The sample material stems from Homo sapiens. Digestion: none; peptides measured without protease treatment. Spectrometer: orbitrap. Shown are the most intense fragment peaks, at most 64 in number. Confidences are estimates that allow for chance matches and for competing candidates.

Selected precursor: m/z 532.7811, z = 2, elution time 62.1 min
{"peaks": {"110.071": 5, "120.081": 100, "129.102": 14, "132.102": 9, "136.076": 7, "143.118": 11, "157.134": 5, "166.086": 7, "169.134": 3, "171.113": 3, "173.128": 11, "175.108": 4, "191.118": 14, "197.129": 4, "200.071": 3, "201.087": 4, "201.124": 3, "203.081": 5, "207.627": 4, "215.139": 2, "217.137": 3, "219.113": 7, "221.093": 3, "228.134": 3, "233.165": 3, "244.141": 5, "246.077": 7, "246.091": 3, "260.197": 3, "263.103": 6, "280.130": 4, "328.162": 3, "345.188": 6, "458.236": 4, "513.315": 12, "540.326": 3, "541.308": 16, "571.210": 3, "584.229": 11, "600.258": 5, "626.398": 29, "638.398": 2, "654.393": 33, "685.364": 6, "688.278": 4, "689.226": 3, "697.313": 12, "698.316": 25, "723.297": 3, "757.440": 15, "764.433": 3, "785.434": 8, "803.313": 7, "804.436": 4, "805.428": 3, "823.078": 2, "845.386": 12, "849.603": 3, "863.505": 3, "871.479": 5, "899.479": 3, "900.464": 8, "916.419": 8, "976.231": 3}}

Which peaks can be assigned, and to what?
166.086 y1 +F | 280.130 y2 +N | 244.141 b2 +SR | 345.188 b3 +T | 541.308 b5 +PV | 654.393 b6 +L | 785.434 b7 +M | 899.479 b8 +N | 263.103 y2-NH3 | 328.162 b3-NH3 | 513.315 a5 | 626.398 a6 | 757.440 a7 | 871.479 a8 | 120.081 immonium F

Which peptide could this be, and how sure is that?
SRTPVLMNF
Match confidence: very strong, 99%
Not ruled out: none in contention

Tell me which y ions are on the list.
y1 and y2.

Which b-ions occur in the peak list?
b2, b3, b5, b6, b7 and b8.

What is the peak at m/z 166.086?
The m/z 166.086 peak is y1, meaning the last residue (F), charge 1+.